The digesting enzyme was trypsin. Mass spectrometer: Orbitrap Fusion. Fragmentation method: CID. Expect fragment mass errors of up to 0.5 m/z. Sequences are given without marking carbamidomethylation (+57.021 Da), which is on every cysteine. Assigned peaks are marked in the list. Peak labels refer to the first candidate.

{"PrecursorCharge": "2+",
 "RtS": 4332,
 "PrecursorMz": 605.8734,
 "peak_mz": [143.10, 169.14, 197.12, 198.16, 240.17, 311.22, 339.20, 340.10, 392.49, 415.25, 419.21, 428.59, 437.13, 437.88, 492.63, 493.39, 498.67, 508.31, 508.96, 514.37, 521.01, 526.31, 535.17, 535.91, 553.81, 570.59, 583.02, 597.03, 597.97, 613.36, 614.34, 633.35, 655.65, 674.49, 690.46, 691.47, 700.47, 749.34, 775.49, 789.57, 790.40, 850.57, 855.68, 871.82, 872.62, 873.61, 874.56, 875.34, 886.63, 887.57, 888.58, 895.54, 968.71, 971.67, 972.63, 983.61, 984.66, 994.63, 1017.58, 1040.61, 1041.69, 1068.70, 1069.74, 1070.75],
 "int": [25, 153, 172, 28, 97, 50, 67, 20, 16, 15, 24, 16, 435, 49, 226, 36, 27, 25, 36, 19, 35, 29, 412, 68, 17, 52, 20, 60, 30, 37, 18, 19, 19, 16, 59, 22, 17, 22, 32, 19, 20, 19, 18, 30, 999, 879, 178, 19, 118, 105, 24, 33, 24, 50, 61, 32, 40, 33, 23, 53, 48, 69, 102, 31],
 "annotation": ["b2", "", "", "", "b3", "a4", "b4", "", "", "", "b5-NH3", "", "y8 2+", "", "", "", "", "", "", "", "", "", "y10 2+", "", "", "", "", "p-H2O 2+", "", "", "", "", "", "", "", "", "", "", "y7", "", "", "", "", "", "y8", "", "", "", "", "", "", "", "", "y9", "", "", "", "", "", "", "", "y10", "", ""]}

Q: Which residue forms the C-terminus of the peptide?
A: K = lysine.

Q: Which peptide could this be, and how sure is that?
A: AAPVPTTTLVLK
P(correct): 99%

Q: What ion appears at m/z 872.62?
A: For m/z 872.62, the assignment is y8: the last 8 residues (PTTTLVLK), charge 1+.

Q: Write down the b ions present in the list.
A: b2, b3 and b4.

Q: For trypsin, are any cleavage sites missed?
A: No missed sites.